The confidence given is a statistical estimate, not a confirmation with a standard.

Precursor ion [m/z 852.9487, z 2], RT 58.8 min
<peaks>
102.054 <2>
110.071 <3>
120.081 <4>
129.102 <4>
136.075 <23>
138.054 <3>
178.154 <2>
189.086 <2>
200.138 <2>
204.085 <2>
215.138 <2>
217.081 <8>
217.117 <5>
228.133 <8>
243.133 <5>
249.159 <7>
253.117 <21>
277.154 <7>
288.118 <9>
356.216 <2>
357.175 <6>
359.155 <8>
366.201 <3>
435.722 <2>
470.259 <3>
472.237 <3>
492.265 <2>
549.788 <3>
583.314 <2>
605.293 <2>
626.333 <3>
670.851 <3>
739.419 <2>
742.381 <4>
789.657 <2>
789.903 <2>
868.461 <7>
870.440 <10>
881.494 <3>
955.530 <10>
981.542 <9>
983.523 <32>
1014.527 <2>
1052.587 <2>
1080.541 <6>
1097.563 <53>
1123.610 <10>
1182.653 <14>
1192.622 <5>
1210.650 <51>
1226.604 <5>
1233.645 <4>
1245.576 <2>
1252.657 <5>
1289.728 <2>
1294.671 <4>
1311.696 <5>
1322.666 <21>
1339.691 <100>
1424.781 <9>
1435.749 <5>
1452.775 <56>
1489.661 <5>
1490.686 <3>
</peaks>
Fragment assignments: [(253.117, "y2 +YA"), (366.201, "y3 +L"), (1233.645, "y10"), (217.081, "b2 +SE"), (288.118, "b3 +A"), (359.155, "b4 +A"), (472.237, "b5 +I"), (742.381, "b7 +NR"), (870.440, "b8 +Q"), (435.722, "b8 2+"), (983.523, "b9 +I"), (492.265, "b9 2+"), (1097.563, "b10 +N"), (1210.650, "b11 +L"), (1339.691, "b12 +E"), (1452.775, "b13 +L"), (1080.541, "b10-NH3"), (1322.666, "b12-NH3"), (1435.749, "b13-NH3"), (189.086, "a2"), (955.530, "a9"), (1182.653, "a11"), (1311.696, "a12"), (1424.781, "a13"), (200.138, "int(IN-CO)"), (215.138, "int(LE-CO)"), (228.133, "int(IN)"), (243.133, "int(LE)"), (249.159, "int(LY-CO)"), (277.154, "int(LY)"), (356.216, "int(LEL)"), (357.175, "int(NLE)"), (470.259, "int(INLE)"), (102.054, "Imm-E"), (136.075, "Imm-Y")]
First choice: SEAAINRQINLELYA
P(correct): 99%
Alternative assignments: nothing close
PTMs: none | Precursor error: -0.8 ppm | Matched intensity: 83% | Cleavages seen: 11 of 14 | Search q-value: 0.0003 | Precursor neutral mass: 1703.883 Da

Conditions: Organism of origin: Bos taurus. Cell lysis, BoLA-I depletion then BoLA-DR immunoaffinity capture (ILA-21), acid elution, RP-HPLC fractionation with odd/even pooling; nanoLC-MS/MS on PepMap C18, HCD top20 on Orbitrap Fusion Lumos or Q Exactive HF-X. Enzyme field: none; sample not digested.